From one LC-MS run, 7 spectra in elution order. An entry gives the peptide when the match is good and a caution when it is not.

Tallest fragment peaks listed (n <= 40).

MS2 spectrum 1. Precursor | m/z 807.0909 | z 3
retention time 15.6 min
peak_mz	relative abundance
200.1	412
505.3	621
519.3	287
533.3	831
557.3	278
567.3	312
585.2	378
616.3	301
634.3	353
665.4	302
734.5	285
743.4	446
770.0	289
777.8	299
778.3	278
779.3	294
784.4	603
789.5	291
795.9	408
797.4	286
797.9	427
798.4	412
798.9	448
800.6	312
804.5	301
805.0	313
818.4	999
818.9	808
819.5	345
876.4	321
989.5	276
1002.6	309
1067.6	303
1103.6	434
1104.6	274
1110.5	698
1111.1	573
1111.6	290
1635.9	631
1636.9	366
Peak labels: 533.3 y5; 634.3 y6 +T; 876.4 y8 +NK; 989.5 y9 +L; 770.0 y15²⁺; 1635.9 y16 +P; 818.4 y16²⁺; 1110.5 y22²⁺; 200.1 b2 +AK; 784.4 b8; 567.3 b12²⁺; 777.8 y23-H2O³⁺ or y23-NH3³⁺; 1636.9 y16+i
Shortlist:
1. AKSSTATHPPGPAVQLNKTPS[Formyl]SSK - very low, 10%
2. AKSSTATHPPGPAVQLNKTPSS[Formyl]SK - very low, 10%
3. AKSSTATHPPGPAVQLNKTPSSS[Formyl]K - very low, 10%
4. AKSSTATHPPGPAVQLNKT[Formyl]PSSSK - very low, 5%

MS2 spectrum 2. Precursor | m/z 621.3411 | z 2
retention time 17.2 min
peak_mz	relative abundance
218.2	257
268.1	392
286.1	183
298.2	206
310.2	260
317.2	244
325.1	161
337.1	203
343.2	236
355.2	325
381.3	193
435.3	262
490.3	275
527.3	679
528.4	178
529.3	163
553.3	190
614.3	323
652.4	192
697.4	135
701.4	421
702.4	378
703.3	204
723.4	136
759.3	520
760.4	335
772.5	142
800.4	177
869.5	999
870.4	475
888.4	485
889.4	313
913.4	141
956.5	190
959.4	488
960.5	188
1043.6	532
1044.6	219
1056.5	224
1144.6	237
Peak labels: 218.2 y2 +AK; 317.2 y3 +V; 527.3 y5 +PL; 614.3 y6 +S; 701.4 y7 +S; 772.5 y8 +A; 869.5 y9 +P; 435.3 y9²⁺; 956.5 y10 +S; 1043.6 y11 +S; 1144.6 y12 +T; 286.1 b3 +PTS; 268.1 b3-H2O; 355.2 b4-H2O; 697.4 b8-H2O; 528.4 y5+i; 870.4 y9+i; 1044.6 y11+i
Shortlist:
1. PTSSPASSPLVAK - high, 99%
Modifications: none | Mass error: +1.1 ppm | Bond coverage: 10 of 12 | Order not fixed by the main ion series: P9-L10, A12-K13

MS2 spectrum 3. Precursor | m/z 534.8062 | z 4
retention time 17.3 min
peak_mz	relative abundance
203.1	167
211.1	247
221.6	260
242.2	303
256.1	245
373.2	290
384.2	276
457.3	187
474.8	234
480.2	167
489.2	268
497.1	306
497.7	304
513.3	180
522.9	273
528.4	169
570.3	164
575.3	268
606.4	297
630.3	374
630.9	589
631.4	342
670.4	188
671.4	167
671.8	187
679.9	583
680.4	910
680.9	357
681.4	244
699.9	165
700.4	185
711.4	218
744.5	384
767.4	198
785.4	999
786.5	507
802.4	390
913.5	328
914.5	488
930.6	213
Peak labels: 575.3 y5; 785.4 y7 +PL; 913.5 y8 +K; 606.4 y11²⁺ +VAK; 711.4 y13²⁺ +PL; 474.8 y13³⁺; 680.4 y20³⁺; 670.4 y6-H2O; 767.4 y7-H2O; 373.2 y3 or b4; 457.3 y8²⁺ or y4-NH3; 786.5 y7+i
Shortlist:
1. PTSSPASSPLVAKKPLTTTPR - fairly high, 90%
Modifications: none | Mass error: +0.3 ppm | Bond coverage: 6 of 20 | Order not fixed by the main ion series: T2-S8, P9-L10, V11-K13, P15-L16, T17-R21

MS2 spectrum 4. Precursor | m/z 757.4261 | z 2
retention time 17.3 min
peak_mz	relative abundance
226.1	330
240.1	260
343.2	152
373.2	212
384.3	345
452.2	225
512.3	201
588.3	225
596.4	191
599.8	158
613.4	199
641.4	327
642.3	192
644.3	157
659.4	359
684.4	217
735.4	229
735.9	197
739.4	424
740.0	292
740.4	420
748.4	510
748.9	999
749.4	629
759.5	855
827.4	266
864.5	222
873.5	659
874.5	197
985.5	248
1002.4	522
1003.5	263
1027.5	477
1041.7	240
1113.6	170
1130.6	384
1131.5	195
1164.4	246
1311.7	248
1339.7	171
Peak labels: 588.3 y5; 873.5 y8 +N[Deamidated]GI; 1002.4 y9 +E; 1130.6 y10 +K; 644.3 y11²⁺ +R; 384.3 b4; 512.3 b5 +K; 641.4 b6 +E; 1027.5 b10; 1339.7 b13 +QAL; 684.4 y6-NH3; 985.5 y9-NH3; 1113.6 y10-NH3; 739.4 b7-NH3; 613.4 a6; 1311.7 a13; 748.4 p-H2O²⁺; 874.5 y8+i; 1003.5 y9+i; 1131.5 y10+i
Shortlist:
1. GLGRKEN[Deamidated]GITQALR - very low, 35%

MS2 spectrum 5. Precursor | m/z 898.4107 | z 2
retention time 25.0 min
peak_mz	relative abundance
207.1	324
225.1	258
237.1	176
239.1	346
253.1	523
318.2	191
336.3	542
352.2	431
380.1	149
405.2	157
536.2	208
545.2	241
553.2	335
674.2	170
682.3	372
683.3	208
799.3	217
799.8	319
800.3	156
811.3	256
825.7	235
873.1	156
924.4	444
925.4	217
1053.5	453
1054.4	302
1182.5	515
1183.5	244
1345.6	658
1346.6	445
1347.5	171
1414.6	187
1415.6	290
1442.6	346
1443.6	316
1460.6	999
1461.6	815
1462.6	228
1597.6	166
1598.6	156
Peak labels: 553.2 y4; 682.3 y5 +E; 811.3 y6 +E; 924.4 y7 +L; 1053.5 y8 +E; 1182.5 y9 +E; 1345.6 y10 +Y; 1460.6 y11 +S[Formyl]; 1597.6 y12 +H; 799.8 y12²⁺; 336.3 b3 +VVH; 536.2 y4-NH3; 318.2 b3-H2O; 683.3 y5+i; 925.4 y7+i; 1054.4 y8+i; 1183.5 y9+i; 1346.6 y10+i; 1461.6 y11+i; 1598.6 y12+i
Shortlist:
1. VVHS[Formyl]YEELEENYTR - fairly high, 90%
Modifications: formylation on S4 | Mass error: +0.4 ppm | Bond coverage: 9 of 13 | Order not fixed by the main ion series: N11-R14

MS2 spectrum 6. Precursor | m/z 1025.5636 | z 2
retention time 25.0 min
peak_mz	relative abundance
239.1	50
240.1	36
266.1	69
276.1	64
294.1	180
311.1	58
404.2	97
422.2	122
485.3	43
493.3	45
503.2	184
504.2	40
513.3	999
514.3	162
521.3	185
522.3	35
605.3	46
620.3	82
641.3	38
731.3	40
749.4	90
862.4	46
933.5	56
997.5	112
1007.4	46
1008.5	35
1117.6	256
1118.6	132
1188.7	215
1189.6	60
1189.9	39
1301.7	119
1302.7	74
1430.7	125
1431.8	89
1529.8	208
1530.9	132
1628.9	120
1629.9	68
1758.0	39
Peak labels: 513.3 y4; 1117.6 y10; 1188.7 y11 +A; 1301.7 y12 +I; 1430.7 y13 +E; 1529.8 y14 +V; 1628.9 y15 +V; 294.1 b2 +[Formyl]-HQ; 422.2 b3 +K; 521.3 b4 +V; 620.3 b5 +V; 749.4 b6 +E; 862.4 b7 +I; 933.5 b8 +A; 276.1 b2-H2O; 404.2 b3-H2O; 503.2 b4-H2O; 731.3 b6-H2O; 266.1 a2; 493.3 a4; 514.3 y4+i; 522.3 b4+i; 1118.6 y10+i; 1189.6 y11+i; 1302.7 y12+i; 1431.8 y13+i; 1530.9 y14+i; 1629.9 y15+i
Shortlist:
1. [Formyl]-HQKVVEIAPAAHLDPQLR - very low, 35%

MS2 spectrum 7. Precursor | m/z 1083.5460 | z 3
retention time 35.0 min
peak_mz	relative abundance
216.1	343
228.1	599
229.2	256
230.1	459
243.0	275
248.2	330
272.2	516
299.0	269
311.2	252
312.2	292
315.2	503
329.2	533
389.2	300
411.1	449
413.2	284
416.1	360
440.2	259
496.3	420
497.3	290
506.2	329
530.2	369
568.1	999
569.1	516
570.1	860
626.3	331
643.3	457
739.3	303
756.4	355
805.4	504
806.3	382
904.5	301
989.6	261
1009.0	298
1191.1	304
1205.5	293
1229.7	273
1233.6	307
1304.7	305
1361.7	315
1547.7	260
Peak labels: 248.2 y2 +TK; 496.3 y4 +TF; 805.4 y7 +GHD; 904.5 y8 +V; 1233.6 y11 +S[Formyl]TL; 1361.7 y12 +K; 1547.7 y13 +W; 228.1 b2 +IN; 329.2 b3 +T; 643.3 b5 +QW; 756.4 b6 +L; 311.2 b3-H2O; 312.2 b3-NH3; 440.2 b4-NH3; 626.3 b5-NH3; 739.3 b6-NH3
Shortlist:
1. INTQWLLTSGTTEANAWKS[Formyl]TLVGHDTFTK - very low, 25%
2. INTQWLLTSGTTEANAWKST[Formyl]LVGHDTFTK - very low, 10%

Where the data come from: In terms of species, the sample is from Homo sapiens. Sample details: strain: HEK293A; material: cells; genotype: co-transfected NTD-RRP1B and CTD-PP1g split TurboID; treatment: biotin labeling; time: 4 h biotin labeling; extract: streptavidin affinity purification, on-bead digestion. Digestion enzyme: trypsin. The fragmentation method was HCD, and the measurements were made on LTQ Orbitrap. MS2 resolution: low (0.5 m/z tolerance).